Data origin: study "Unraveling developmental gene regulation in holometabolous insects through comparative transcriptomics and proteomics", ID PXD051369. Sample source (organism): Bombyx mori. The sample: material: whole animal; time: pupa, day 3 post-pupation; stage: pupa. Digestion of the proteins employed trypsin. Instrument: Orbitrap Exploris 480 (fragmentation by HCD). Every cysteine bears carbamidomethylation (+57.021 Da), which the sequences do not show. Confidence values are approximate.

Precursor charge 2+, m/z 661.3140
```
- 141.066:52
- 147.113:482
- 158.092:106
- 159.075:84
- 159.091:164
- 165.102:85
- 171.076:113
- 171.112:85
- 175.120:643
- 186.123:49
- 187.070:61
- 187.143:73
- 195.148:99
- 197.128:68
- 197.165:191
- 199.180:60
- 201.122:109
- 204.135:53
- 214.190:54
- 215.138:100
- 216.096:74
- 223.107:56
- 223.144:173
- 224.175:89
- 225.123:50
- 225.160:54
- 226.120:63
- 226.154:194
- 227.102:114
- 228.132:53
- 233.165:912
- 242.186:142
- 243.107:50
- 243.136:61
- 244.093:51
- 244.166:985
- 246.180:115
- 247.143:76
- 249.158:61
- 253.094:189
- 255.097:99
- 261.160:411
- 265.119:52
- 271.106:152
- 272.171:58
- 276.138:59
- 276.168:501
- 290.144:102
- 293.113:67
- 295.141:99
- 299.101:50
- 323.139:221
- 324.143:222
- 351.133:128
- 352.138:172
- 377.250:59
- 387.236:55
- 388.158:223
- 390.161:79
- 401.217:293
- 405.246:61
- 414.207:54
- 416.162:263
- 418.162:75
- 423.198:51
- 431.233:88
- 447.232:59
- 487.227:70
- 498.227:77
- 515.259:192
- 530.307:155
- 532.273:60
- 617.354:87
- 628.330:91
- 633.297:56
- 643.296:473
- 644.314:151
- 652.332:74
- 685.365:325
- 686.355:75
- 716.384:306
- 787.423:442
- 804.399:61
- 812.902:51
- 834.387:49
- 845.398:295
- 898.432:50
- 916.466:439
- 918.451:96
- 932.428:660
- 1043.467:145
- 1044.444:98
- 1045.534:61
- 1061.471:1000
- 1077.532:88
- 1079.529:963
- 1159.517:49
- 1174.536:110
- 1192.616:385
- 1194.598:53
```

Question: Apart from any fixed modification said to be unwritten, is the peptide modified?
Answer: Nope.

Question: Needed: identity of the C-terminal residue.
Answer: Arginine, symbol R.

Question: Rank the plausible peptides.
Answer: FLESCGLNPER, confident, 99%

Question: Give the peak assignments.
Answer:
y9+	1061.471
a2+	233.165
y8+	932.428
y1+	175.120
b2+	261.160
y6+	685.365
y7+	845.398
y3+	401.217
y4+	515.259
y9-H2O+	1043.467
y1-NH3+	158.092
y9-NH3+	1044.444
y4-NH3+	498.227
y7++	423.198

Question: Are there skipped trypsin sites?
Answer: Zero.

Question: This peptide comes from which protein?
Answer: 4-nitrophenylphosphatase (A0A8R1WQR9), residues 270 to 280.

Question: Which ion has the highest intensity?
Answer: m/z 1061.471 is y9+: the last 9 residues (ESCGLNPER), charge 1+.